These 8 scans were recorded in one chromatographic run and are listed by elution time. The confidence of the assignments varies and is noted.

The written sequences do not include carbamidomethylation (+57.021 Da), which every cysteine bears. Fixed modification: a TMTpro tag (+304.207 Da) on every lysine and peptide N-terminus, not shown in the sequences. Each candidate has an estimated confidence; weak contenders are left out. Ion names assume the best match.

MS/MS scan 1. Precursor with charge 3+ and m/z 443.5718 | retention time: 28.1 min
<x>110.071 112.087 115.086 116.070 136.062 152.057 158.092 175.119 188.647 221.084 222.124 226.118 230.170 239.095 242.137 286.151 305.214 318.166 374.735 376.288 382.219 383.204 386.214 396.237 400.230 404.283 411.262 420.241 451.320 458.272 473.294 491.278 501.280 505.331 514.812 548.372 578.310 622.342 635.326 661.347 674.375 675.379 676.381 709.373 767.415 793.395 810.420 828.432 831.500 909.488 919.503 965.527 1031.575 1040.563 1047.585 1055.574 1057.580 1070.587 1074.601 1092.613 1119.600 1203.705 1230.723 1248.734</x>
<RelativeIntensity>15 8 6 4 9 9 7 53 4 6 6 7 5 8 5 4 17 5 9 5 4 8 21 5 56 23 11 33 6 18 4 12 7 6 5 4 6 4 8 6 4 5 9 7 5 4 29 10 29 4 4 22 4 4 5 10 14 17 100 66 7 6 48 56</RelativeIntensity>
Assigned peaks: 112.087 immonium R-NH3, 158.092 y1-NH3, 175.119 y1, 242.137 y4-H3PO4^2, 286.151 y2-NH3, 305.214 tag ion, 374.735 b4^2, 376.288 a1, 382.219 y3-H2O, 383.204 y3-NH3, 400.230 y3, 404.283 b1, 505.331 b2, 831.500 b5-H3PO4
Possible sequences:
- VTSRT[Phospho]PQR	fair
- VTS[Phospho]RTPQR	speculative
The fragments leave the site open.

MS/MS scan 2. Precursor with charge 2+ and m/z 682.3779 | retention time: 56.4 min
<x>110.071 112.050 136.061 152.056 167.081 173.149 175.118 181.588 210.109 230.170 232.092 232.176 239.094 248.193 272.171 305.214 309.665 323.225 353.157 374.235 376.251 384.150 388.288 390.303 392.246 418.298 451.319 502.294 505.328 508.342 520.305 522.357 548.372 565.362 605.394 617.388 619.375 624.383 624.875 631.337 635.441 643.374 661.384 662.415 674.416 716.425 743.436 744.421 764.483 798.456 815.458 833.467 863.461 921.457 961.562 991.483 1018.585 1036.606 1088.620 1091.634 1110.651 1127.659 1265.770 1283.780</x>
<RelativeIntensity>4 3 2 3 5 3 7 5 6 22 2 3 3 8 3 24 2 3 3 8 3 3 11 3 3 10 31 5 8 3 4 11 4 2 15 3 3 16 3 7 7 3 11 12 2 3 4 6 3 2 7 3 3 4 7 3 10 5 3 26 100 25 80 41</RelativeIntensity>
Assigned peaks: 305.214 tag ion, 390.303 a1, 418.298 b1, 451.319 y1, 505.328 b2, 508.342 y2, 605.394 y3, 661.384 b4-H3PO4, 674.416 y4-H3PO4, 815.458 b6-H3PO4
Possible sequences:
- LSSS[Phospho]PGK	fair
- LSS[Phospho]SPGK	speculative
The fragments leave the site open.

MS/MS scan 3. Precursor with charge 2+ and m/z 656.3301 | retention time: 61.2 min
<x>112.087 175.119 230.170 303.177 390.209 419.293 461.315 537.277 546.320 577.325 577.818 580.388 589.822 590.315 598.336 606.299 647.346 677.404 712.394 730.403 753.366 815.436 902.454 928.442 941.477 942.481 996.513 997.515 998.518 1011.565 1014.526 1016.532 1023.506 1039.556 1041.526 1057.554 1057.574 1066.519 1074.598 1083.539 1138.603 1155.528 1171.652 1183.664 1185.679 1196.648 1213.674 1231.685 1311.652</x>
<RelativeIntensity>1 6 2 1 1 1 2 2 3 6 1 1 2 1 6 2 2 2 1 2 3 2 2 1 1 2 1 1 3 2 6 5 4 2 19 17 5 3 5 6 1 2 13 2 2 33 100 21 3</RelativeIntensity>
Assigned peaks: 112.087 immonium R-NH3, 175.119 y1, 303.177 y2, 390.209 y3, 461.315 b1, 537.277 y4, 580.388 a2, 606.299 y5-H3PO4, 677.404 b3-H3PO4, 753.366 y6-H3PO4, 1039.556 b6-H3PO4, 1311.652 precursor
Possible sequences:
- RFS[Phospho]FSQR	good

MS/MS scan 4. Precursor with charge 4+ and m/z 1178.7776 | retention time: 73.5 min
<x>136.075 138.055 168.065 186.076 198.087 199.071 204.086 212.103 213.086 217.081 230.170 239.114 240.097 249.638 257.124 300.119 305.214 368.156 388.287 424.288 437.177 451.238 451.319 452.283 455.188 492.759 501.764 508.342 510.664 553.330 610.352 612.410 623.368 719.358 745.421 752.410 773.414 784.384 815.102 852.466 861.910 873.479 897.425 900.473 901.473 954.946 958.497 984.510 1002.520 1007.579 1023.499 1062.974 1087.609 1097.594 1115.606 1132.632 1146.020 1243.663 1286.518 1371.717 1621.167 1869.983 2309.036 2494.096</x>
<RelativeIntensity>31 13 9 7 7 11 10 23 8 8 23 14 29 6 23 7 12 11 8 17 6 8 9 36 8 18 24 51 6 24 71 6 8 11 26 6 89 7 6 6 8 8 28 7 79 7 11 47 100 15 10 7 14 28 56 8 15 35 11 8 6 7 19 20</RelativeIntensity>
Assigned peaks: 136.075 immonium Y, 199.071 internal-SE-H2O, 217.081 internal-SE, 257.124 internal-QQ, 305.214 tag ion, 424.288 a1, 451.319 y1, 452.283 b1, 508.342 y2, 553.330 b2, 610.352 b3, 623.368 y3, 719.358 y10^2, 745.421 a4, 752.410 y4, 773.414 b4, 861.910 y13-H3PO4^2, 873.479 a5, 897.425 y14-H3PO4^2, 901.473 b5, 954.946 y15-H3PO4^2, 984.510 b6-H2O, 1002.520 b6, 1007.579 y6, 1087.609 a7, 1097.594 b7-H2O, 1115.606 b7, 1243.663 b8, 1371.717 b9, 2309.036 y20-H3PO4
Possible sequences:
- FTGYQTIQQQSSSETEGEGGNTADAS[Phospho]SEEEGDRVEDGK	tentative
- FTGYQTIQQQSSSETEGEGGNTADASS[Phospho]EEEGDRVEDGK	tentative
The fragments leave the site open.

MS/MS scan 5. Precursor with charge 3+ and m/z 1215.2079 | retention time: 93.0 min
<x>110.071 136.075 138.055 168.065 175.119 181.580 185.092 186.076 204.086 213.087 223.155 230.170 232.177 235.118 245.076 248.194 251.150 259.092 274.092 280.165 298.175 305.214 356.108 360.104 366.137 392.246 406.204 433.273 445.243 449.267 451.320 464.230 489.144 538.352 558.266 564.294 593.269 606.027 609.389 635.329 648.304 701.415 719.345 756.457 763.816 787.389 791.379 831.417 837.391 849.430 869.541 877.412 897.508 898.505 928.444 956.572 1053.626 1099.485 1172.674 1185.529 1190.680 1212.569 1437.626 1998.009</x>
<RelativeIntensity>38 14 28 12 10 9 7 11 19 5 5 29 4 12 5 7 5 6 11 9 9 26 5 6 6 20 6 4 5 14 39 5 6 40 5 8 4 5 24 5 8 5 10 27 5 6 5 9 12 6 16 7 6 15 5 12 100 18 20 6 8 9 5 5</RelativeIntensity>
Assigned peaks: 110.071 immonium H, 136.075 immonium Y, 185.092 internal-PS, 223.155 internal-LH-CO, 235.118 internal-HP, 245.076 internal-ED, 251.150 internal-LH, 259.092 internal-EE, 280.165 internal-PSL-H2O, 298.175 internal-PSL, 305.214 tag ion, 360.104 internal-EDD, 392.246 b1, 445.243 internal-PSLF, 449.267 b2, 451.320 y1, 489.144 internal-EEDD, 538.352 y2, 609.389 y3, 756.457 y4, 831.417 b6-H2O, 849.430 b6, 869.541 y5, 956.572 y6, 1053.626 y7, 1172.674 y8-H2O, 1190.680 y8
Possible sequences:
- SGPTSDNEEEDDEEDGSY[Phospho]LHPSLFASK	speculative
- SGPTSDNEEEDDEEDGS[Phospho]YLHPSLFASK	speculative
- SGPTS[Phospho]DNEEEDDEEDGSYLHPSLFASK	speculative
- SGPT[Phospho]SDNEEEDDEEDGSYLHPSLFASK	speculative
The fragments leave the site open.

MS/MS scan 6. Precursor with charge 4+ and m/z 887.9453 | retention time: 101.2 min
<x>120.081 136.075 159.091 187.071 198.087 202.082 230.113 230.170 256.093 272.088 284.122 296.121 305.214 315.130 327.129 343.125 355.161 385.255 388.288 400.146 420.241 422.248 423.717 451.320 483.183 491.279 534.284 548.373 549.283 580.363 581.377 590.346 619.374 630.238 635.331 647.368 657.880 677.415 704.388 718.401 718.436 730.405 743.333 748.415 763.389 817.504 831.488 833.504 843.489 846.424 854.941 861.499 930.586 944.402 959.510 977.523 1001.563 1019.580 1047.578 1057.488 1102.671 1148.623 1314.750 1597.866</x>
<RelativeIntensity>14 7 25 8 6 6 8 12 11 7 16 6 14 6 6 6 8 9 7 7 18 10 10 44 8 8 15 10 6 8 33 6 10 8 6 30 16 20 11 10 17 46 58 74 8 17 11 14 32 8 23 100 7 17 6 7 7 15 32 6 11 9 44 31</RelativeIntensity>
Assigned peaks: 120.081 immonium F, 284.122 internal-PAD, 305.214 tag ion, 355.161 internal-APAD, 385.255 y3, 581.377 y5, 635.331 b4-H3PO4, 657.880 y12^2, 718.436 y6, 763.389 b5-H3PO4, 817.504 y7, 930.586 y8, 944.402 b6-H2O, 977.523 b7-H3PO4, 1057.488 b7-H2O, 1102.671 y10, 1314.750 y12, 1597.866 y15
Possible sequences:
- SS[Phospho]SSQTLTQFDSNIAPADPDTAIVHPVPIR	speculative
- SSSS[Phospho]QTLTQFDSNIAPADPDTAIVHPVPIR	speculative
- SSS[Phospho]SQTLTQFDSNIAPADPDTAIVHPVPIR	speculative
- S[Phospho]SSSQTLTQFDSNIAPADPDTAIVHPVPIR	speculative
The fragments leave the site open.

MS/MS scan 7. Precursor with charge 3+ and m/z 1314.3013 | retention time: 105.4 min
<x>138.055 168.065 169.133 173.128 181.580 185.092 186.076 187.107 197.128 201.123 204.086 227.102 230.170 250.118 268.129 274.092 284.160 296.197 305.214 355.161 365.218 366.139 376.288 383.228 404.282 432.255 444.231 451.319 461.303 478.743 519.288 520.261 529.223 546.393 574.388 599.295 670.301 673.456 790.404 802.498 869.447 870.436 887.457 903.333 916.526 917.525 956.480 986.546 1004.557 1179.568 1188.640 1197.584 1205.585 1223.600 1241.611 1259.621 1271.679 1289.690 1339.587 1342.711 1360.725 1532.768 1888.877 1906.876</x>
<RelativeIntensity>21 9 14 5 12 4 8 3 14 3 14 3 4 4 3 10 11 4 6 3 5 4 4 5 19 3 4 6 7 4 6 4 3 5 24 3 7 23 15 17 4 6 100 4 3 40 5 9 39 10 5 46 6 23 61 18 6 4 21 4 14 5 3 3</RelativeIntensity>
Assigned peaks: 169.133 internal-PV-CO, 173.128 internal-SL-CO, 185.092 internal-SP, 187.107 internal-VS, 197.128 internal-PV, 201.123 internal-SL, 284.160 internal-SPV, 296.197 internal-PVV, 305.214 tag ion, 376.288 a1, 383.228 internal-SPVV, 404.282 b1, 432.255 y4, 444.231 y9^2, 461.303 b2, 478.743 y10-H3PO4^2, 519.288 y5, 529.223 internal-PSTAGD, 546.393 a3, 574.388 b3, 670.301 y13^2, 673.456 b4, 790.404 y8, 802.498 b5, 869.447 y9-H2O, 870.436 y9-NH3, 887.457 y9, 917.525 b6, 956.480 y10-H3PO4, 986.546 b7-H2O, 1004.557 b7, 1188.640 b9, 1241.611 y13-H3PO4, 1271.679 b10-H2O, 1289.690 b10, 1339.587 y13, 1342.711 b11-H2O, 1360.725 b11, 1532.768 b13, 1888.877 b17-H2O, 1906.876 b17
Possible sequences:
- VGLVEDSPSTAGDGDDSPVVSLTVPSTS[Phospho]PPSSSGLSR	good

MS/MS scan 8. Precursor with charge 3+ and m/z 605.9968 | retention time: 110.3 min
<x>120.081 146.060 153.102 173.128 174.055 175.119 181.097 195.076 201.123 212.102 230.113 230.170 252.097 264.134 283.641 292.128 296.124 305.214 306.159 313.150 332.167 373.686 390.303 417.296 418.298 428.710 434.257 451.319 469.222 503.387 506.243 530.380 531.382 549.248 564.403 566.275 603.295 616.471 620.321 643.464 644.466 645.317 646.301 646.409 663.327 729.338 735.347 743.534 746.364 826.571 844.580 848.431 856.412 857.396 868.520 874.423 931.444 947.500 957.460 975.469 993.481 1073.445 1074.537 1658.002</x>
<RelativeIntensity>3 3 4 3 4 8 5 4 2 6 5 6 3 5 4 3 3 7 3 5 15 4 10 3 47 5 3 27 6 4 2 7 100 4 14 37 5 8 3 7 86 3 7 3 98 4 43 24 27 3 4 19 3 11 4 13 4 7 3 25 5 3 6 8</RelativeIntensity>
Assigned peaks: 173.128 internal-VT-CO, 175.119 y1, 201.123 internal-VT, 212.102 internal-TQ-H2O, 230.113 internal-TQ, 283.641 y4^2, 305.214 tag ion, 306.159 y2, 332.167 y5^2, 373.686 y6-H3PO4^2, 390.303 a1, 418.298 b1, 469.222 y3, 503.387 a2, 531.382 b2, 549.248 y4-NH3, 566.275 y4, 616.471 a3, 644.466 b3, 646.301 y5-NH3, 663.327 y5, 743.534 b4, 746.364 y6-H3PO4, 826.571 b5-H2O, 844.580 b5, 874.423 y7-H3PO4, 975.469 y8-H3PO4, 1073.445 y8, 1074.537 y9-H3PO4
Possible sequences:
- ILIVTQT[Phospho]PPYMR	firm

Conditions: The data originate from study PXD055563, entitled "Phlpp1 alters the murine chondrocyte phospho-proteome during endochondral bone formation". The sample was obtained from Mus musculus. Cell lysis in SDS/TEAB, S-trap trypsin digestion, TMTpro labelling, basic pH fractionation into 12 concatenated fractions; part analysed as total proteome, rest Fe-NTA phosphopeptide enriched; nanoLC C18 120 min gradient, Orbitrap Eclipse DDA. The sample: material: chondrocytes; extract: phosphopeptide enriched (Fe-NTA); fraction: 04. Enzyme: trypsin.